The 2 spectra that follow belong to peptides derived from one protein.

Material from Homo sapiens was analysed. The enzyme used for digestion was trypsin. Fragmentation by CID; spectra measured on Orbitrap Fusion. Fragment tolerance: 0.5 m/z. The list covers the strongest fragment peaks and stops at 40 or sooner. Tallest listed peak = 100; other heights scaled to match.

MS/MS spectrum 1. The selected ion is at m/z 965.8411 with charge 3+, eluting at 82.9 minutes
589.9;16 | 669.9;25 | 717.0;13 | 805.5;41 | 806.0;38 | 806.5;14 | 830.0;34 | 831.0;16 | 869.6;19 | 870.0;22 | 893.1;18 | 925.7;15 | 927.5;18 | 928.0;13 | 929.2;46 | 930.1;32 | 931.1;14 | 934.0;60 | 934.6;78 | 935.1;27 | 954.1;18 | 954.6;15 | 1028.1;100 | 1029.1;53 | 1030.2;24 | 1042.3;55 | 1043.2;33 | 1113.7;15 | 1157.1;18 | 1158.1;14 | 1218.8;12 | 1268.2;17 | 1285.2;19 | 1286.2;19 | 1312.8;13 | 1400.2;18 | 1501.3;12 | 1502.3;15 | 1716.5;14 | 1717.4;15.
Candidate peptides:
#1 [+229.1629]-LGGFLLVLHSQTDQEPTC[+57.0215]PLGMPR - 99%
Labelled peaks: b9(2+) = 589.9, y6 = 669.9, b5 = 717.0, b13(2+) = 805.5, y7 = 830.0, y7 13C = 831.0, b14(2+) = 870.0, b15-NH3(2+) or b15-H2O(2+) = 925.7, y16(2+) = 927.5, b7 = 929.2, b7 13C = 930.1, b15(2+) = 934.6, y9 = 1028.1, y9 13C = 1029.1, b8 = 1042.3, b8 13C = 1043.2, b18(2+) = 1113.7, y10 = 1157.1, y10 13C = 1158.1, b20(2+) = 1218.8, y11-NH3 = 1268.2, y11 = 1285.2, y11 13C = 1286.2, b22(2+) = 1312.8, y12 = 1400.2, y13 = 1501.3, y15 = 1716.5, y15 13C = 1717.4

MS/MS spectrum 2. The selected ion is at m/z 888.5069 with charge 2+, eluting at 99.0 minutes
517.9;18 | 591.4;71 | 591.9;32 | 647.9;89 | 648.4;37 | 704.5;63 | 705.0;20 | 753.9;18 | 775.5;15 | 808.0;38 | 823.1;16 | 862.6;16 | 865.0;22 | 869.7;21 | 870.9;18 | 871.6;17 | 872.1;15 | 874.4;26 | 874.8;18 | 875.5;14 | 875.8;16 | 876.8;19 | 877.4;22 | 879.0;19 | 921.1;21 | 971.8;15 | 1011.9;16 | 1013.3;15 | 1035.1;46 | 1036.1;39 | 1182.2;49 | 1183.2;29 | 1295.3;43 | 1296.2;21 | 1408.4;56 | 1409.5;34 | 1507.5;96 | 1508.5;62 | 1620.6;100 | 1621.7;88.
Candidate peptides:
#1 [+229.1629]-GFGPGYLGGFLLVLH - 99%
Labelled peaks: b6 = 808.0, prec-H2O(2+) = 879.0, b7 = 921.1, b9 = 1035.1, b10 = 1182.2, b10 13C = 1183.2, b11 = 1295.3, b11 13C = 1296.2, b12 = 1408.4, b12 13C = 1409.5, b13 = 1507.5, b13 13C = 1508.5, b14 = 1620.6, b14 13C = 1621.7

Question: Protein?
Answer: Collagen alpha-4(IV) chain (COL4A4, P53420).